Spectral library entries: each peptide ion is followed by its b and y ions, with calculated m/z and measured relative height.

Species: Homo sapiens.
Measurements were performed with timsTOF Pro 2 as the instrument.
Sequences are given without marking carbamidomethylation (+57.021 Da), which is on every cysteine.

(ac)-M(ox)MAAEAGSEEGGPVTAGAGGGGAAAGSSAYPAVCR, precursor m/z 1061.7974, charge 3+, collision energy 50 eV
1209.568   1000 <y12>; 592.211   931 <b5>; 463.168   750 <b4>; 720.269   715 <b7>; 392.131   672 <b3>;
1065.386   672 <b10>; 1031.492   612 <y24++>; 1010.472   586 <y9>; 1067.494   586 <y10>; 602.308   552 <y5>;
836.408   491 <y7>; 765.371   483 <y6>; 1179.429   448 <b12>; 663.248   319 <b6>; 505.740   78 <y9++>

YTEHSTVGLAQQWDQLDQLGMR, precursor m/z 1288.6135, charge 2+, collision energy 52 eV
618.252   1000 <b5>; 960.493   1000 <y8>; 363.181   988 <y3>; 1187.569   788 <b11>; 719.299   694 <b6>;
719.350   670 <y6>; 875.389   670 <b8>; 531.220   600 <b4>; 988.473   541 <b9>; 1261.599   494 <y10>;
818.368   306 <b7>

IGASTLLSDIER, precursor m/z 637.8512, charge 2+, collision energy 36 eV
732.389   1000 <y6>; 946.520   806 <y8>; 304.162   525 <y2>; 1033.552   481 <y9>; 532.273   391 <y4>;
858.457   384 <b9>; 430.230   366 <b5>; 242.150   359 <b3>; 417.246   347 <y3>; 329.182   334 <b4>;
845.473   316 <y7>; 543.314   309 <b6>; 619.305   300 <y5>; 1161.611   278 <y11>; 656.398   269 <b7>;
743.430   238 <b8>; 1104.589   216 <y10>; 971.541   194 <b10>; 1100.583   181 <b11>

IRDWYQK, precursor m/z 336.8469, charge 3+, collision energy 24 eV
571.299   1000 <b4>; 385.219   751 <b3>; 286.153   458 <b4++>; 734.362   455 <b5>; 448.225   426 <y6++>;
438.235   329 <y3>; 624.314   285 <y4>; 275.171   220 <y2>; 739.341   173 <y5>

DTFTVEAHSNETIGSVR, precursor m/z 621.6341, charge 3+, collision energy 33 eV
550.278   1000 <y10++>; 699.852   599 <y13++>; 585.797   497 <y11++>; 1099.549   353 <y10>; 1170.586   317 <y11>

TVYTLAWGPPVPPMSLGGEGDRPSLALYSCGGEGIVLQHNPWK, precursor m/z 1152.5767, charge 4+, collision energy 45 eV
1233.610   1000 <b24++>; 649.356   913 <b6>; 1141.567   759 <b22++>; 578.318   752 <b5>; 892.456   737 <b8>;
1241.637   649 <y22++>; 835.435   643 <b7>; 1282.683   621 <b12>; 430.245   591 <y3>; 364.187   533 <b3>;
544.288   467 <y4>; 511.283   365 <y8++>; 465.234   321 <b4>; 989.509   270 <b9>; 1377.727   270 <y12>;
809.405   241 <y6>; 1163.586   66 <y21++>

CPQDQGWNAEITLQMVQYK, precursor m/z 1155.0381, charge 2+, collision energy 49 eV
686.256   1000 <b6>; 796.402   807 <y6>; 537.303   798 <y4>; 1123.618   653 <y9>; 1437.741   637 <y12>;
872.336   629 <b7>; 386.149   581 <b3>; 1186.458   581 <b10>; 1299.542   564 <b11>; 501.176   557 <b4>;
986.378   532 <b8>; 438.235   444 <y3>; 668.344   436 <y5>; 1057.416   403 <b9>; 629.235   347 <b5>;
1010.534   298 <y8>; 1323.698   250 <y11>; 1252.661   210 <y10>; 909.486   97 <y7>

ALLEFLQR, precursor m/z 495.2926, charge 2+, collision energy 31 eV
805.457   1000 <y6>; 563.330   904 <y4>; 692.373   873 <y5>; 303.178   356 <y2>; 427.255   325 <b4>;
416.262   180 <y3>; 918.541   81 <y7>

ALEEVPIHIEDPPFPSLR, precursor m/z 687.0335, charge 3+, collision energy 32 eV
759.409   1000 <y13++>; 813.462   688 <y7>; 937.986   645 <y16++>; 407.235   567 <y7++>; 873.465   528 <y15++>;
716.409   472 <y6>; 443.214   463 <b4>; 619.356   455 <y5>; 654.341   424 <y11++>; 1170.615   398 <y10>;
994.528   351 <y17++>; 928.489   286 <y8>; 314.171   277 <b3>; 472.288   268 <y4>; 808.943   260 <y14++>;
1307.674   195 <y11>; 1057.531   173 <y9>; 566.306   39 <b10++>

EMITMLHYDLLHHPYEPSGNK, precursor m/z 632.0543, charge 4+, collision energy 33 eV
903.932   1000 <y15++>; 514.743   995 <y9++>; 475.222   693 <b4>; 753.870   632 <y13++>; 631.305   580 <y6>;
719.347   552 <b6>; 891.421   500 <y8>; 680.836   458 <b11++>; 1133.060   453 <y19++>; 835.402   443 <y14++>;
502.262   439 <y5>; 1165.538   396 <y10>; 960.474   354 <y16++>; 624.294   335 <b10++>; 318.177   330 <y3>;
639.815   330 <y11++>; 1076.518   316 <y18++>; 1028.480   307 <y9>; 856.406   274 <b7>; 794.368   245 <y7>;
261.090   208 <b2>; 446.214   156 <y8++>